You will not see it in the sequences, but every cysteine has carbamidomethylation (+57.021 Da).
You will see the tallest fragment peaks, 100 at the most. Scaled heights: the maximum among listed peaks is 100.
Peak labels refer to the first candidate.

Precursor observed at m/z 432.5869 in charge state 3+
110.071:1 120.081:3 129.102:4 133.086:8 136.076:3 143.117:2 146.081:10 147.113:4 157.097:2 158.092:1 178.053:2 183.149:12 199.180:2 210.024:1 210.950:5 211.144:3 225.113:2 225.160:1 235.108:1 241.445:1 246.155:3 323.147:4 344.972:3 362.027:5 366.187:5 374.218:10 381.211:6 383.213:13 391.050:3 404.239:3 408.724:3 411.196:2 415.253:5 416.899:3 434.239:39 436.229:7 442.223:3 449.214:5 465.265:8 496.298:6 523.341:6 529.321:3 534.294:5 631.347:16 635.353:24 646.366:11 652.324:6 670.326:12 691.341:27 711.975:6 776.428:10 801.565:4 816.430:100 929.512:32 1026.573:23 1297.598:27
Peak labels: {"147.113": "y1", "381.211": "y3", "631.347": "y5", "816.430": "y7", "408.724": "y7 2+", "929.512": "y8", "465.265": "y8 2+", "1026.573": "y9", "157.097": "b2", "129.102": "a2", "323.147": "GQH internal", "436.229": "IGQH internal", "646.366": "PIGQHI internal", "110.071": "imm H", "120.081": "imm F"}
Best match: VGLPIGQHISFK
Estimated confidence: high, 99%
Formula: C61H98N16O15
Monoisotopic mass: 1294.7398 Da
Precursor mass error: -0.7 ppm
Intensity explained: 43%
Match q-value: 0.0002
Protein: NADH-cytochrome b5 reductase (CHLRE_03g145547v5, A0A2K3DVA5)

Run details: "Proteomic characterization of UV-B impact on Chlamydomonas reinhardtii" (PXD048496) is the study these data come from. Derived from Chlamydomonas reinhardtii. Experimental condition: material: cells, membrane-enriched pellet; treatment: UV-B; time: 16 h; medium: High Salt Medium. enzyme=trypsin. The instrument was Q Exactive HF.